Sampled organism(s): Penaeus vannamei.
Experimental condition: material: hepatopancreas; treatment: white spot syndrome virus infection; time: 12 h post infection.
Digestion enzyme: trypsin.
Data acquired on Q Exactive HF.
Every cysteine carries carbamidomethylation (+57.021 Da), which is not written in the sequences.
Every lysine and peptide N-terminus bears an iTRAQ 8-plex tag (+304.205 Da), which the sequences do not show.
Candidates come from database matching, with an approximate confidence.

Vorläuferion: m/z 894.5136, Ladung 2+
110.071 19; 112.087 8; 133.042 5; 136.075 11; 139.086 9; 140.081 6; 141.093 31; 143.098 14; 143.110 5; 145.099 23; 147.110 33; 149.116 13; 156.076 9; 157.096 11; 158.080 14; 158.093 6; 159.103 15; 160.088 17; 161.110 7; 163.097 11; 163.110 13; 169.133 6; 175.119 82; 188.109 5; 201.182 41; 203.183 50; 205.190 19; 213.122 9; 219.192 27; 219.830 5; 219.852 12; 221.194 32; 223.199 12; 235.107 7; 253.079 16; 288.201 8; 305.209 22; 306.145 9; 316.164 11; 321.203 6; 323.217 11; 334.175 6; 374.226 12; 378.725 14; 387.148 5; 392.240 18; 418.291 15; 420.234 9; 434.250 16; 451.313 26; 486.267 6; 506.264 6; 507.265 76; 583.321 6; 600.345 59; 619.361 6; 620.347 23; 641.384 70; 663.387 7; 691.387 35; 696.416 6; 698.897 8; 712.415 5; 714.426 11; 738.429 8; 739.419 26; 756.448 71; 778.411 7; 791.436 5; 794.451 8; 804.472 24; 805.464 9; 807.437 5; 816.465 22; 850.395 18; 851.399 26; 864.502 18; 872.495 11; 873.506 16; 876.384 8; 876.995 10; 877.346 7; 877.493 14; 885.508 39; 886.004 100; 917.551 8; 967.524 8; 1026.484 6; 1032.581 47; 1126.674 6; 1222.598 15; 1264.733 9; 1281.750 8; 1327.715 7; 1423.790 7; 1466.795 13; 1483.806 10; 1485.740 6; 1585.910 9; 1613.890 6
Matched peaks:
175.119: y1 +R
288.201: y2 +L
600.345: y5 +PNT
756.448: y6 +R
378.725: y6^2+
1281.750: y11
641.384: y11^2+
698.897: y12^2+ +D
392.240: b1 +S
507.265: b2 +D
620.347: b3 +L
691.387: b4 +A
804.472: b5 +I
917.551: b6 +I
1032.581: b7 +D
1613.890: b12
158.093: y1-17
486.267: y4-17
583.321: y5-17
738.429: y6-18
739.419: y6-17
967.524: y8-17
1264.733: y11-17
1483.806: b11-17
1585.910: a12
885.508: prec-18^2+
886.004: prec-17^2+
112.087: imm R-17
305.209: cleaved tag
Best match: SDLAIIDRPNTLR
Match confidence: secure
PTMs: only the fixed ones | Formula: C70[13C]7H134N23[15N]O24 | Precursor error: -4.6 ppm | Backbone bonds with an ion: 10 of 12 | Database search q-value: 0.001 | Organism: Penaeus vannamei | Neutral mass: 1787.013 Da | Residues the ladder does not order: P9-T11